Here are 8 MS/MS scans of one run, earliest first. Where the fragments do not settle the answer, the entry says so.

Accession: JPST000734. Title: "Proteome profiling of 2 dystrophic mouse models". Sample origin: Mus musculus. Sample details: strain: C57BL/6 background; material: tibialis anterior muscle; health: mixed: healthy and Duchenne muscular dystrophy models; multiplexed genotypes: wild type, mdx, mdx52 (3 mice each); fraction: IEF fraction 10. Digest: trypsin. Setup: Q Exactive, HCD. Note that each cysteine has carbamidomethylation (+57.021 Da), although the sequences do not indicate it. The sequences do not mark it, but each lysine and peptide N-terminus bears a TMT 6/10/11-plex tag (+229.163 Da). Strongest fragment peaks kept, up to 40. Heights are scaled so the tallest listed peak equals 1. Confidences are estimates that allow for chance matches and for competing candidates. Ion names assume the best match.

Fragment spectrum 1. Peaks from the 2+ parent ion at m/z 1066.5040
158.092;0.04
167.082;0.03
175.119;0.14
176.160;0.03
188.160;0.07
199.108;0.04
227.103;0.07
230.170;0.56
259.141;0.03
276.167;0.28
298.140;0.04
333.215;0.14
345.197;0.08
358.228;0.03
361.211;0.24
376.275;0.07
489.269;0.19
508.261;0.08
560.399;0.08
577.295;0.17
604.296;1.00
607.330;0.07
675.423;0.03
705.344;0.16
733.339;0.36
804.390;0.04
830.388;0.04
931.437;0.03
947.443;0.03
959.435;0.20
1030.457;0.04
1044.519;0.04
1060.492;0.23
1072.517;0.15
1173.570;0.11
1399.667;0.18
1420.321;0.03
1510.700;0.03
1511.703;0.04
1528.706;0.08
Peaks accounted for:
y1-17 158.09
y1 175.12
internal EP-28 199.11
internal EP 227.10
cleaved tag 230.17
y2-17 259.14
y2 276.17
internal PEA 298.14
a1 333.22
b1 361.21
b2 489.27
y5 577.30
b3 604.30
a4 705.34
b4 733.34
b5 830.39
a6 931.44
y9 947.44
b6 959.44
a7 1044.52
y10 1060.49
b7 1072.52
y11 1173.57
y13 1399.67
y14-18 1510.70
y14-18 13C 1511.70
y14 1528.71
Peptide call: MQDEPELP[Oxidation]GSPEATETR (confidence 0.75)

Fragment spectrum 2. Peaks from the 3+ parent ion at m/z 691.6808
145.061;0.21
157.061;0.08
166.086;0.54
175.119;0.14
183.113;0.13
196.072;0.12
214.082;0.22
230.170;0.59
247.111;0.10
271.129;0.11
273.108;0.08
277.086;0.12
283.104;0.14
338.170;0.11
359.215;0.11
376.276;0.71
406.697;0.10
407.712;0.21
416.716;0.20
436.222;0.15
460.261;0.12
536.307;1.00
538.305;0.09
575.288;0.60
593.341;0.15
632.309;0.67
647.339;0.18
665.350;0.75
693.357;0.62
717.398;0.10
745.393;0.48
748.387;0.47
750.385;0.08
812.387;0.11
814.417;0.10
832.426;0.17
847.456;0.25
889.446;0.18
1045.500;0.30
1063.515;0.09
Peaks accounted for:
internal SG 145.06
cleaved tag 230.17
internal VM[Oxidation] 247.11
internal M[Oxidation]E 277.09
b1 359.22
y1 376.28
y4^2 406.70
b2 460.26
y2 536.31
b3 575.29
b4 632.31
y3-18 647.34
y3 665.35
a5 717.40
b5 745.39
y4-64 748.39
y4 812.39
b6-18 814.42
b6 832.43
y5-64 847.46
b7 889.45
b9-18 1045.50
b9 1063.52
Peptide call: ETN[Deamidated]GLSGSSVVM[Oxidation]ECK (confidence 0.99)

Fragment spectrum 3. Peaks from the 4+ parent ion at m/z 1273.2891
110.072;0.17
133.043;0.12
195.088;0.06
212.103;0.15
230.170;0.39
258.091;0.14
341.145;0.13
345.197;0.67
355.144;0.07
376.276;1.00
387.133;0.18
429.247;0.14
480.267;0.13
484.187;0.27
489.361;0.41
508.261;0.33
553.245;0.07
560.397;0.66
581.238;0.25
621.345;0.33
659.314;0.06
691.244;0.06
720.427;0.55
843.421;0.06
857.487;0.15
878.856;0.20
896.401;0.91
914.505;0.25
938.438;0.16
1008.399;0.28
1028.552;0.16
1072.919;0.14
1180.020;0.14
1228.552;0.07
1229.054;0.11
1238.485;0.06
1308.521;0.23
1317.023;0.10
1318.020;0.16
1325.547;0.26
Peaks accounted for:
immonium H 110.07
immonium C(cam) 133.04
internal GH 195.09
internal PN 212.10
cleaved tag 230.17
internal PC 258.09
internal EPN 341.15
b1 345.20
internal PPC 355.14
y1 376.28
internal PCE 387.13
y5^2 429.25
a2 480.27
internal PPCE 484.19
y2 489.36
b2 508.26
y3 560.40
internal PPPCE 581.24
b3 621.35
y9^2 659.31
y4 720.43
y5 857.49
b12^2 878.86
b5 896.40
y6 914.51
y14^2 938.44
b15^2 1008.40
y7 1028.55
b16^2 1072.92
y18^2 1180.02
y19^2 1228.55
y19^2 13C 1229.05
b9-17 1308.52
b21^2 1317.02
b9 1325.55
Peptide call: DYLCDGQEDCRDGSDELGCASPPPCEPNEFACENGHCALK via the M+2 peak (confidence 0.90)

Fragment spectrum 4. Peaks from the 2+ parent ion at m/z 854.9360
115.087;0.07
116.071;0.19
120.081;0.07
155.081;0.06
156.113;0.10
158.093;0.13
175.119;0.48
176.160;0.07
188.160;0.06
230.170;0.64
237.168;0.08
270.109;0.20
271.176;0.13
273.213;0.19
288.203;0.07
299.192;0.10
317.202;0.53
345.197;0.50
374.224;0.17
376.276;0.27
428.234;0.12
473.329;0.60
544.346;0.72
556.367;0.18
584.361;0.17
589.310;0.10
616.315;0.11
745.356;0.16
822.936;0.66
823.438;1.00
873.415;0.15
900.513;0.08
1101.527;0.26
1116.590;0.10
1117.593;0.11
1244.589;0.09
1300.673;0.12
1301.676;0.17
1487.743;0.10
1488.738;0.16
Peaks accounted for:
y1-17 158.09
y1 175.12
cleaved tag 230.17
y2-17 271.18
y2 288.20
a1 317.20
b1 345.20
b2-64 428.23
y4 544.35
b4-64 616.32
b5-64 745.36
p-64^2 822.94
p-64^2 13C 823.44
b6-64 873.42
y7 900.51
b8-64 1101.53
y9 1116.59
y9 13C 1117.59
b9-64 1244.59
y11-64 1300.67
y11-64 13C 1301.68
Peptide call: DM[Oxidation]TSEQLDE[Methyl]ILR (confidence 0.85)

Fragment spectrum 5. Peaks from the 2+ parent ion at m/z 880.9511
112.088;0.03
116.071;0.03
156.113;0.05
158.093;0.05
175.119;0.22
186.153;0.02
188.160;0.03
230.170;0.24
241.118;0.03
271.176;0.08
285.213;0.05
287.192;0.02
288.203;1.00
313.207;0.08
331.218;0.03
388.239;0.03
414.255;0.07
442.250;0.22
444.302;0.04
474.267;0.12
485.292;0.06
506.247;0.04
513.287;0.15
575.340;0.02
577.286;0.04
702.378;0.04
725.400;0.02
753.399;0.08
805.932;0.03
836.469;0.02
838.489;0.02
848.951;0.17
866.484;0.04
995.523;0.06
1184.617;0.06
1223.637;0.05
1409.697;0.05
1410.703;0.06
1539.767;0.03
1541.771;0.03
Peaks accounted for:
immonium R-17 112.09
y1-17 158.09
y1 175.12
cleaved tag 230.17
internal PE[Methyl] 241.12
y2-17 271.18
y2 288.20
b2-64 442.25
y4 474.27
b2 506.25
b3-64 513.29
b3 577.29
y6 702.38
b5-64 753.40
p-64^2 848.95
b6-64 866.48
b7-64 995.52
y10 1184.62
b9-64 1223.64
b11-64 1409.70
b11-64 13C 1410.70
Peptide call: M[Oxidation]EAPE[Methyl]IELDADLR (confidence 0.45); alternatively M[Oxidation]EAPEIE[Methyl]LDADLR (confidence 0.45)

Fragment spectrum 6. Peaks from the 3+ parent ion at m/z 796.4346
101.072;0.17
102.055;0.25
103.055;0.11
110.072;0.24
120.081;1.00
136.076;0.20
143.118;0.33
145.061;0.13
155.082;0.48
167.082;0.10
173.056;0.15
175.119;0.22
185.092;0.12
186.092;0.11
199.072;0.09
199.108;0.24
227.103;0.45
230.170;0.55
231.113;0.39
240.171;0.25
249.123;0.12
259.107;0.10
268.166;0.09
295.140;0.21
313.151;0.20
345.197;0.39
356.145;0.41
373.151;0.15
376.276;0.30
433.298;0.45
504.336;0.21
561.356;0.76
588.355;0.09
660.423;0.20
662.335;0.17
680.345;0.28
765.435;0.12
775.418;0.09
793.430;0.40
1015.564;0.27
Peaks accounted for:
immonium Q 101.07
immonium E 102.06
immonium F 120.08
internal PG 155.08
internal PS-18 167.08
internal PS 185.09
internal PE-28 199.11
internal PE 227.10
cleaved tag 230.17
internal FT-18 231.11
internal FT 249.12
internal PGI 268.17
internal PSQ-18 295.14
internal PSQ 313.15
b1 345.20
internal PEE 356.15
y1 376.28
y2 433.30
y3 504.34
y4 561.36
y5 660.42
b4-18 662.34
b4 680.35
a5 765.44
b5-18 775.42
b5 793.43
y8 1015.56
Peptide call: N[Deamidated]SFTIPSQPGIPEEVGAGK (confidence 0.99)

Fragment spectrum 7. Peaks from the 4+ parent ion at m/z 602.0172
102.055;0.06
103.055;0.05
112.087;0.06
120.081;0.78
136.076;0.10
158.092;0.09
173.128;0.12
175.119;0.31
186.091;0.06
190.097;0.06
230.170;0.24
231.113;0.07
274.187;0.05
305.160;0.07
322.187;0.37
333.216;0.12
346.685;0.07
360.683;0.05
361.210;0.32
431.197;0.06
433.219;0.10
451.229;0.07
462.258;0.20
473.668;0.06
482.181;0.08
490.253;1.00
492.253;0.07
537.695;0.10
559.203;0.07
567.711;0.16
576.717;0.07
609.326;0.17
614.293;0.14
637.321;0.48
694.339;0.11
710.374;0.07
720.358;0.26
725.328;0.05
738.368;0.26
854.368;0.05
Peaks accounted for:
immonium E 102.06
immonium R-17 112.09
immonium F 120.08
immonium Y 136.08
y1-17 158.09
y1 175.12
cleaved tag 230.17
y2-17 305.16
y2 322.19
a1 333.22
b1 361.21
y3-18 433.22
y3 451.23
a2 462.26
b2 490.25
y8-18^2 567.71
y8^2 576.72
a3 609.33
y4 614.29
b3 637.32
a4 710.37
b4-18 720.36
b4 738.37
Peptide call: MEFTVTSLDENQEYEFR + a calcium ion in place of two protons (+37.947 Da) (site open) (confidence 0.90)

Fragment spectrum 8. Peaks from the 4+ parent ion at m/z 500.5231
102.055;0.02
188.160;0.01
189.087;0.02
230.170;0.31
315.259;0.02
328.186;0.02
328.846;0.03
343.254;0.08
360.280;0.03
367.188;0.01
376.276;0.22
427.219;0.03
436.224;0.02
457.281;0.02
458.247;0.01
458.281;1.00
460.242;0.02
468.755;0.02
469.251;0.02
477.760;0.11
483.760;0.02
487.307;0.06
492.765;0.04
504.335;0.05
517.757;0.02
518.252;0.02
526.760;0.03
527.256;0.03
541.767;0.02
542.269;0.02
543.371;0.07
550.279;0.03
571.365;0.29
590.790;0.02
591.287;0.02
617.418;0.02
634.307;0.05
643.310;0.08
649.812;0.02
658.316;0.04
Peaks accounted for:
immonium E 102.06
cleaved tag 230.17
a1 315.26
b1 343.25
y1 376.28
y5-18^2 427.22
y5^2 436.22
b2 458.28
y6-18^2 483.76
y2-17 487.31
y6^2 492.77
y2 504.34
y7-17^2 541.77
y7-17^2 13C 542.27
a3 543.37
y7^2 550.28
b3 571.37
y3 617.42
y9^2 658.32
Peptide call: LDIISEDISELQK and a calcium ion in place of two protons (+37.947 Da), position not fixed by the fragments (confidence 0.90)